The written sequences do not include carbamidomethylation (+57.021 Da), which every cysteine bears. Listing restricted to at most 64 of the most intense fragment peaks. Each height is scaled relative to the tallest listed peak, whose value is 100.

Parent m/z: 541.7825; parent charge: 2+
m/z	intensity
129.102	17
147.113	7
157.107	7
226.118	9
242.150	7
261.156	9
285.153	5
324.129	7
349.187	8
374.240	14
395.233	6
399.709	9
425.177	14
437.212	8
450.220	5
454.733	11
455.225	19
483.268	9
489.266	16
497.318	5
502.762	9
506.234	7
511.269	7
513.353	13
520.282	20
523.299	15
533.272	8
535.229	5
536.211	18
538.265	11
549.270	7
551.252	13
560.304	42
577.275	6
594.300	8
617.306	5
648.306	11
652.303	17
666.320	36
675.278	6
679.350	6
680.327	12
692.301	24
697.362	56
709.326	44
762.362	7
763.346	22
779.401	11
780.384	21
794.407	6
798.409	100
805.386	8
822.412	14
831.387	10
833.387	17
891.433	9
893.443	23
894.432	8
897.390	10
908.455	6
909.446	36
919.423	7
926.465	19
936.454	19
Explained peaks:
* 147.113 = y1 +K
* 261.156 = y2 +N
* 374.240 = y3 +L
* 489.266 = y4 +D
* 560.304 = y5 +A
* 697.362 = y6 +H
* 349.187 = y6^2
* 798.409 = y7 +T
* 399.709 = y7^2
* 926.465 = y8 +Q
* 285.153 = b2 +[+43.0058]-LQ
* 594.300 = b5 +THA
* 709.326 = b6 +D
* 822.412 = b7 +L
* 936.454 = b8 +N
* 679.350 = y6-H2O
* 908.455 = y8-H2O
* 909.446 = y8-NH3
* 454.733 = y8-H2O^2
* 455.225 = y8-NH3^2
* 506.234 = b4-NH3
* 577.275 = b5-NH3
* 692.301 = b6-NH3
* 805.386 = b7-NH3
* 919.423 = b8-NH3
* 129.102 = a1
* 533.272 = prec-NH3^2
* 324.129 = HAD internal
* 425.177 = THAD internal
* 437.212 = HADL internal
Assignment: [+43.0058]-LQTHADLNK (prob. 0.85)
Matched intensity: 58% | Bond coverage: 8 of 8 | Order not fixed by the main ion series: none

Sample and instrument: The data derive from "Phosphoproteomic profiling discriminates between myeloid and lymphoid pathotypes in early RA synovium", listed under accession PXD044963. The origin of the sample is Homo sapiens. Protease for the digest: trypsin. Mass spectrometer used: Q Exactive.